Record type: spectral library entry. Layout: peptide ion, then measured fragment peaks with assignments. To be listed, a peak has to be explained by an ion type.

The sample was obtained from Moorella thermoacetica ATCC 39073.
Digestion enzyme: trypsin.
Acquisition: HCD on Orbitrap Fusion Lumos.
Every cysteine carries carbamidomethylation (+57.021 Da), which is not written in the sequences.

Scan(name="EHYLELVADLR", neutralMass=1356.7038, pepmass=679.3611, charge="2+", peakList={110.072: (21, "H immonium"), 136.076: (35, "Y immonium"), 175.119: (28, "y1"), 239.114: (8, "a2"), 243.134: (6, "internal LE"), 249.099: (59, "b2-H2O"), 249.160: (6, "internal YL-CO"), 267.109: (70, "b2"), 273.134: (6, "internal HY-CO"), 277.155: (6, "internal YL"), 288.203: (90, "y2"), 301.131: (8, "internal HY"), 412.161: (28, "b3-H2O"), 430.172: (46, "b3"), 474.267: (8, "y4"), 525.247: (8, "b4-H2O"), 543.260: (6, "b4"), 573.338: (13, "y5"), 614.839: (6, "y10++"), 654.285: (11, "b5-H2O"), 672.297: (9, "b5"), 686.420: (29, "y6"), 767.371: (6, "b6-H2O"), 785.380: (6, "b6"), 815.465: (46, "y7"), 928.546: (72, "y8"), 1091.611: (100, "y9")})
Reliability: 0.99

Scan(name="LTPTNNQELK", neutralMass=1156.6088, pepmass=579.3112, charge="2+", peakList={129.103: (20, "y1-H2O"), 130.087: (14, "y1-NH3"), 147.113: (23, "y1"), 171.113: (21, "internal TP-CO"), 181.097: (7, "internal TP-H2O"), 187.144: (52, "a2"), 199.108: (16, "internal TP"), 215.139: (24, "b2"), 260.197: (21, "y2"), 294.182: (7, "b3-H2O"), 295.140: (4, "internal PTN-H2O"), 313.152: (5, "internal PTN"), 357.153: (3, "internal NNQ"), 371.231: (5, "y3-H2O"), 372.152: (4, "internal NQE"), 389.240: (5, "y3"), 427.193: (9, "internal PTNN"), 463.243: (6, "y8-H2O++"), 463.733: (8, "y8-NH3++"), 472.246: (100, "y8++"), 486.195: (7, "internal NNQE"), 500.277: (5, "y4-NH3"), 517.298: (6, "y4"), 522.768: (6, "y9++"), 555.253: (11, "internal PTNNQ"), 614.317: (4, "y5-NH3"), 631.341: (14, "y5"), 684.295: (21, "internal PTNNQE"), 728.360: (6, "y6-NH3"), 745.385: (52, "y6"), 769.386: (4, "b7"), 828.420: (7, "y7-H2O"), 829.413: (7, "y7-NH3"), 846.432: (91, "y7"), 925.471: (6, "y8-H2O"), 926.463: (11, "y8-NH3"), 943.485: (95, "y8")})
Reliability: 0.99

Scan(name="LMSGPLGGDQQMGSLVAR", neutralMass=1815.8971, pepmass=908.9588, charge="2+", peakList={127.086: (6, "internal GP-CO"), 155.082: (6, "internal GP"), 175.120: (14, "y1"), 183.149: (11, "internal PL-CO"), 211.143: (5, "internal PL"), 217.137: (17, "a2"), 242.113: (11, "internal SGP"), 245.131: (6, "b2"), 246.156: (16, "y2"), 258.145: (4, "internal GSL"), 268.166: (6, "internal GPL"), 325.185: (5, "internal GPLG"), 345.225: (9, "y3"), 440.212: (4, "internal PLGGD"), 602.360: (17, "y6"), 714.865: (16, "y14++"), 733.406: (15, "y7"), 743.371: (5, "y15++"), 861.460: (16, "y8"), 972.503: (6, "y9-NH3"), 989.519: (31, "y9"), 1086.542: (4, "y10-H2O"), 1104.547: (13, "y10"), 1161.569: (37, "y11"), 1201.554: (5, "y12-NH3"), 1218.591: (100, "y12"), 1331.668: (21, "y13"), 1428.722: (15, "y14"), 1485.750: (8, "y15"), 1572.788: (19, "y16")})
Reliability: 0.99